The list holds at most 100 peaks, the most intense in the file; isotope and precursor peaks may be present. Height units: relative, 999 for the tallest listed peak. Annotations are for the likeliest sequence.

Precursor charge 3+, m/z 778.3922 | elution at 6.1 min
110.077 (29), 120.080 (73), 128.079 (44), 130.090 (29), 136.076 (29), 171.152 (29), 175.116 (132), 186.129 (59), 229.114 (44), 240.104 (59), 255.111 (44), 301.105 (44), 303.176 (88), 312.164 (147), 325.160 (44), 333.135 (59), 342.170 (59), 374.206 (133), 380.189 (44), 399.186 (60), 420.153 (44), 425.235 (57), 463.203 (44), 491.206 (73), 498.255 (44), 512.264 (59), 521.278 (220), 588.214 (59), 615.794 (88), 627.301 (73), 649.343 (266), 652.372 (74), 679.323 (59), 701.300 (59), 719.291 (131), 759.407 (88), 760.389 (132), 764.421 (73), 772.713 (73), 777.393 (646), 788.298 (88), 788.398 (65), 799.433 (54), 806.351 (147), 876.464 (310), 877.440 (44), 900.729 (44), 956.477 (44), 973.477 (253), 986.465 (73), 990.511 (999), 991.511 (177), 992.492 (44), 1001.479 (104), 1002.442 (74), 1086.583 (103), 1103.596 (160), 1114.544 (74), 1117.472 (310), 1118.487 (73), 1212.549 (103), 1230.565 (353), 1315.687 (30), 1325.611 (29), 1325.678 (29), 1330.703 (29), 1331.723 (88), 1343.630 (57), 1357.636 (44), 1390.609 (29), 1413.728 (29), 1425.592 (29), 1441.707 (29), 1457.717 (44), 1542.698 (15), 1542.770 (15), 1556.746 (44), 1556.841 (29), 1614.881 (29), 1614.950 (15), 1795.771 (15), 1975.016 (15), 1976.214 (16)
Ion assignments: y1 +R 175.116, y2 +Q 303.176, y3 +A 374.206, y4 +F 521.278, y5 +Q 649.343, y7 +VQ 876.464, y8 +N 990.511, y9 +I 1103.596, y11 +DL 1331.723, y13++ +PV 764.421, y14 +S 1614.881, b7 719.291, b10 +SPV 1002.442, b11 +D 1117.472, b12 +L 1230.565, b13 +I 1343.630, b14 +N 1457.717, b15 +V 1556.746, y6-NH3 760.389, y8-NH3 973.477, y9-NH3 1086.583, y12-NH3 1413.728, y14-NH3++ 799.433, b6-H2O 588.214, b7-H2O 701.300, b12-H2O 1212.549, b13-H2O 1325.611, parent-NH3+++ 772.713, int(SPVD) 399.186, int(SM[+15.9949]GQ) 420.153, int(PVDL) 425.235, imm F 120.080, y8 isotope 991.511
Peptide matches:
* ASM[+15.9949]GQDLSPVDLINVQQFAQR, probability 0.99
Modifications: oxidation on M3
Formula: C99H161N29O34S
Error: +2.8 ppm
Bonds covered: 13 of 20
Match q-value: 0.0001
Observed mass: 2332.155 Da
Residues whose order the peaks leave open: A1-L7, P9-V10

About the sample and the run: The study asks how after-ripening, which reduces grain dormancy, changes phosphosignaling in barley embryos during water imbibition. Freshly harvested and after-ripened half-grains were imbibed for 0, 1, 3 and 10 h, and the phosphoproteomes of the dissected embryos were compared. Conditions of this sample: organism: Hordeum vulgare; strain: Golden Promise; material: embryo; extract: phosphopeptide enrichment (HAMMOC, titania). Proteins were digested with trypsin. Instrument | TripleTOF 5600.